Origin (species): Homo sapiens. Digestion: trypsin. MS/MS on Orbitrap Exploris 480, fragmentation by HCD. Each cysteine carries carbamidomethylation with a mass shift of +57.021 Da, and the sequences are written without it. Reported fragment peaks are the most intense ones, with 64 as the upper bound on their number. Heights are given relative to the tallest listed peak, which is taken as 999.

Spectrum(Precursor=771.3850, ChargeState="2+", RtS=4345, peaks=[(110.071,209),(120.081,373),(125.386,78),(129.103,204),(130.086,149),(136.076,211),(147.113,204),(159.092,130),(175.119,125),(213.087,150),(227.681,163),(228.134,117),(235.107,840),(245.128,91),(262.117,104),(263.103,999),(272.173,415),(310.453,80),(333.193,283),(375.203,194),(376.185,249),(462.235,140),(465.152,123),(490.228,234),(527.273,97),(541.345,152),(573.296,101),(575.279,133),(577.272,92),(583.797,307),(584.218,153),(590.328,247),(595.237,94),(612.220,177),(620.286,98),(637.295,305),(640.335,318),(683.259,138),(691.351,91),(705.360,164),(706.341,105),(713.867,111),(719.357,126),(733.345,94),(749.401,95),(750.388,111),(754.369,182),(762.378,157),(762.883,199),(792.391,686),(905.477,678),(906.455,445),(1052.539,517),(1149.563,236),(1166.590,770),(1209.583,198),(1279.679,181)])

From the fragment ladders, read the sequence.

The precursor appears at m/z 771.3850 with charge 2+; its neutral mass is 1540.755 Da.

y series | from C-terminus | start H2O + H+ (19.018):
y1 147.113: +128.095 = K
y2 333.193: +186.080 = W
y3 462.235: +129.042 = E
y4 590.328: +128.093 = K
y5 705.360: +115.032 = D
y6 792.391: +87.031 = S
y7 905.477: +113.086 = L/I
y8 1052.539: +147.062 = F
y9 1166.590: +114.051 = N
y10 1279.679: +113.089 = L/I
Delta mass, final y ion to intact peptide (MH+): 262.08 = a mass that would fit D + F, or M + M

The b ladder begins at 1.007 (a proton) and is read from the N-terminus:
b2 263.103: +262.096 = a mass that would fit D + F, or M + M
b3 376.185: +113.082 = L/I
b4 490.228: +114.043 = N
b5 637.295: +147.067 = F
b6 750.388: +113.093 = L/I
b(n) 1209.583: +459.195 = a stretch that the mass alone does not identify
Difference between MH+ less water and the last b ion: 314.17 = a mass that would fit K + W

The steps fix {262.096}LNFLSDKEWK, where a mass stands for residues that they leave open. Mass does not tell L from I, so L stands for either.

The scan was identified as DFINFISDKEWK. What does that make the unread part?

- DF: calculated 262.095, observed 262.096
Calculated mass 1540.756 Da; observed 1540.755 Da.

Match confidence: high
Peaks accounted for: 120.081 immonium F, 129.103 y1-H2O+, 130.086 y1-NH3+, 147.113 y1+, 159.092 immonium W, 228.134 int IN, 235.107 a2+, 262.117 int NF, 263.103 b2+, 333.193 y2+, 375.203 int FIN, 376.185 b3+, 462.235 y3+, 490.228 b4+, 573.296 y4-NH3+, 575.279 y9-NH3++, 583.797 y9++, 590.328 y4+, 637.295 b5+, 640.335 y10++, 705.360 y5+, 713.867 y11++, 733.345 b6-NH3+, 750.388 b6+, 762.378 parent-H2O++, 762.883 parent-NH3++, 792.391 y6+, 905.477 y7+, 1052.539 y8+, 1149.563 y9-NH3+, 1166.590 y9+, 1209.583 b10+, 1279.679 y10+